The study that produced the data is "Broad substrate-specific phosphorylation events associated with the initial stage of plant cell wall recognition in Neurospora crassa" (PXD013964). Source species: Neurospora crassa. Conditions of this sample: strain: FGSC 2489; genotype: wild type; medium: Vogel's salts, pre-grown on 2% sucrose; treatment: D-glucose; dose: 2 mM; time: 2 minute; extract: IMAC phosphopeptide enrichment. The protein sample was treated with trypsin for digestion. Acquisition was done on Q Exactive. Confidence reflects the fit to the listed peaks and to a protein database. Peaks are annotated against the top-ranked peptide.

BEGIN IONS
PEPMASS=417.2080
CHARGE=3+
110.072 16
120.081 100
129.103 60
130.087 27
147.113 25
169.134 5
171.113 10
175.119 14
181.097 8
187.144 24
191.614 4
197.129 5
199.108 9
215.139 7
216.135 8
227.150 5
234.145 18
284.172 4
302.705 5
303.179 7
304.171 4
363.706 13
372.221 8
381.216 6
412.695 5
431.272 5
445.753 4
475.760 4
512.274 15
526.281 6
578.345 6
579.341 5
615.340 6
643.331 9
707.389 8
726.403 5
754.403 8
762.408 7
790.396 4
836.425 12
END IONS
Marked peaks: 147.113: y1 +K; 234.145: y2 +S; 381.216: y3 +F; 129.103: y1-H2O; 130.087: y1-NH3; 216.135: y2-H2O; 512.274: y9-H3PO4(2+); 191.614: b3-NH3(2+); 284.172: b5-H3PO4(2+); 120.081: imm F
Interpretation: KNRVS[Phospho]GFFSK
P(correct): 99%
Lower-ranked matches: none close
Elemental formula: C53H85N16O17P
Calculated mass: 1248.6016 Da
Share of listed intensity explained: 53%
Bond coverage: 3 of 9
Organism: Neurospora crassa
Residues the ladder does not order: K1-F7